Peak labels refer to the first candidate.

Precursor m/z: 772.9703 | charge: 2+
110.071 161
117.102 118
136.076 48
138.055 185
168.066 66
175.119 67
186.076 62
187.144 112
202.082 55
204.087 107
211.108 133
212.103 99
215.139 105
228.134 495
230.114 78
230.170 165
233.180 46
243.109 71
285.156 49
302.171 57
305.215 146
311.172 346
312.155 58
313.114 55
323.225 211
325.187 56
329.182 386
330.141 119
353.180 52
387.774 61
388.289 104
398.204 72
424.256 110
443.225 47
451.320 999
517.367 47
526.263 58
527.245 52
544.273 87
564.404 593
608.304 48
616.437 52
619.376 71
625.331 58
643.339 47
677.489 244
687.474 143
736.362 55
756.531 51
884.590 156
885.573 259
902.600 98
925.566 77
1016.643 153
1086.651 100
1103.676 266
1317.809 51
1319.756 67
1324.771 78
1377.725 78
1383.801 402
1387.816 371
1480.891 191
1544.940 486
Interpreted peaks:
- 187.144: int(TL-CO)
- 202.082: int(SN)
- 211.108: b2-NH3
- 212.103: int(QT-H2O)
- 215.139: int(TL)
- 228.134: b2
- 230.114: int(QT)
- 243.109: int(NQ)
- 302.171: int(TLS)
- 305.215: cleaved tag
- 311.172: b3-H2O
- 312.155: b3-NH3
- 329.182: b3
- 330.141: int(SNQ)
- 424.256: b4-H2O
- 443.225: int(LSNQ)
- 451.320: y1
- 564.404: y2
- 625.331: b6-H2O
- 643.339: b6
- 677.489: y3
- 756.531: y4-H2O
- 885.573: y5-NH3
- 902.600: y5
- 1016.643: y6
- 1086.651: y7-NH3
- 1103.676: y7
- 1317.809: y9
- 1544.940: parent
Peptide matches: {"VQTLSNQPLLK[TMTpro]": "almost certain, 99%"}
Molecular formula: C63[13C]7H122N16[15N]2O20
Matched intensity: 61%
Backbone bonds with an ion: 8 of 10
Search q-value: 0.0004
Measured neutral mass: 1543.926 Da

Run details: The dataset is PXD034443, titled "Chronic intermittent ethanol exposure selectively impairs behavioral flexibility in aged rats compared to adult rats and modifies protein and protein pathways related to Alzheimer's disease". The origin of the sample is Rattus norvegicus. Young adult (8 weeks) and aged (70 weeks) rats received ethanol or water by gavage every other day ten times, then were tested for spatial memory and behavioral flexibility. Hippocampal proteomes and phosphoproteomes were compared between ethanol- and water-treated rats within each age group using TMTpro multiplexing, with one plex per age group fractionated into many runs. Sample conditions: material: hippocampus; time: young adult (8 weeks old at start); tmt mix: ethanol gavage and water gavage rats; fraction: 3. Enzymatic digestion was performed using trypsin. Tandem mass spectra were obtained on Q Exactive HF.